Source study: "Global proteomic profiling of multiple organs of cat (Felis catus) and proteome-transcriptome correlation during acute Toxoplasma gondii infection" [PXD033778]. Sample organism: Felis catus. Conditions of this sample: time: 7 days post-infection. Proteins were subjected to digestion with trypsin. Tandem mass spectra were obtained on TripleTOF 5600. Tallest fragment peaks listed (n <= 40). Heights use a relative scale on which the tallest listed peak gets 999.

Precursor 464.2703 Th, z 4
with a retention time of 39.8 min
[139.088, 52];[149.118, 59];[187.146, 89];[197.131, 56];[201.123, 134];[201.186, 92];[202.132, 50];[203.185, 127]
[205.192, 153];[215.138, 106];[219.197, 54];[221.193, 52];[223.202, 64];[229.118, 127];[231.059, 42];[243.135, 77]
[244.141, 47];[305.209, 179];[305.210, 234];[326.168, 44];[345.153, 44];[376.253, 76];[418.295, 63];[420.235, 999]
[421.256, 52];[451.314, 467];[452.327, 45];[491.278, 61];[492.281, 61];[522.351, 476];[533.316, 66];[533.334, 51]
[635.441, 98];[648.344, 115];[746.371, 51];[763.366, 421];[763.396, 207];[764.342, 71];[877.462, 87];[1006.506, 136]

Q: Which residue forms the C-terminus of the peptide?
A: Lysine, i.e. K.

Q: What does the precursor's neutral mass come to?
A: 1853.052 Da = 4 × (m/z − 1.00728).

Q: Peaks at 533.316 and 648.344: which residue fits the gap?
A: The interval measures 115.028 and matches aspartate (D), residue mass 115.027.

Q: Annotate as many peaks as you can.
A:
m/z 451.314: y1
m/z 522.351: y2
m/z 420.235: b1
m/z 533.316: b2
m/z 648.344: b3
m/z 763.366: b4
m/z 201.123: int ID-CO
m/z 215.138: int LT
m/z 229.118: int ID
m/z 231.059: int DD
m/z 305.210: tag ion

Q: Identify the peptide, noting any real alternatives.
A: [iTRAQ8plex]-DIDDLELTLAK[iTRAQ8plex] (confidence 99%)

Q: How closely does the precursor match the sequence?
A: Calculation gives m/z 464.2725, hence an error of -4.6 ppm.

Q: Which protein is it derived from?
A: Myosin heavy chain 7B (MYH7B, A0ABI8A7G4), residues 988 to 998 (not unique: other genes encoding it, 4).

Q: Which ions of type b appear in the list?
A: b1, b2, b3 and b4.

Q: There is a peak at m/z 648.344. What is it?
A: m/z: 648.344 | Ion: b3 | Description: the first 3 residues (DID), charge 1+